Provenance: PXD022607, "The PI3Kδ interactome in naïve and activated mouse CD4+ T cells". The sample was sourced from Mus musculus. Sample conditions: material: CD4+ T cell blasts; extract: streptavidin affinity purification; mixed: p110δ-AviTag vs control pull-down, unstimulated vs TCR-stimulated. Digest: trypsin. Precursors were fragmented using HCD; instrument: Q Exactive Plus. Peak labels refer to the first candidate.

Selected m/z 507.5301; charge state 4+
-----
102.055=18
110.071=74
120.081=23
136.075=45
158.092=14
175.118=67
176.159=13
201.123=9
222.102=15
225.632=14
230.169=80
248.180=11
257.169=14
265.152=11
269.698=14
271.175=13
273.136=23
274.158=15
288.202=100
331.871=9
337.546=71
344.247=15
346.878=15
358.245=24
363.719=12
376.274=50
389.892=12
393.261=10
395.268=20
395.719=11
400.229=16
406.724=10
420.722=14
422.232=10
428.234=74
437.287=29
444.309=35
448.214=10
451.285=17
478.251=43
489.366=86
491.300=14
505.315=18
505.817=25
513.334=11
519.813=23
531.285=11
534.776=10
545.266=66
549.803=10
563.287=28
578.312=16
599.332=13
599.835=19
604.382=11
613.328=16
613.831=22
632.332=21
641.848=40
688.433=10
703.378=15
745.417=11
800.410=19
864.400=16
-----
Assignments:
- y1 +R, 175.118
- y2 +L, 288.202
- y4 +QD, 531.285
- y5 +T, 632.332
- y6 +I, 745.417
- b2^2 +(+229.16)-K(+229.16)Q, 358.245
- b3^2 +W, 451.285
- b4^2 +H, 519.813
- b4^3, 346.878
- b5^3 +E, 389.892
- b6^2 +D, 641.848
- b6^3, 428.234
- y1-NH3, 158.092
- y2-NH3, 271.175
- immonium E, 102.055
- immonium H, 110.071
- intact tag, 230.169
Peptide matches:
1. (+229.16)-K(+229.16)QWHEDITQDLR: confident, 99%
PTMs: a TMT 6/10/11-plex tag on the N-terminus and a TMT 6/10/11-plex tag on K1
Cleavages seen: 9 of 11
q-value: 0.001
Protein match: Histone acetyltransferase p300 (Ep300, B2RWS6)
Protein positions: 570-581
Taxon: Mus musculus
Observed mass: 2026.091 Da
Order not fixed by the main ion series: K1-Q2, Q9-D10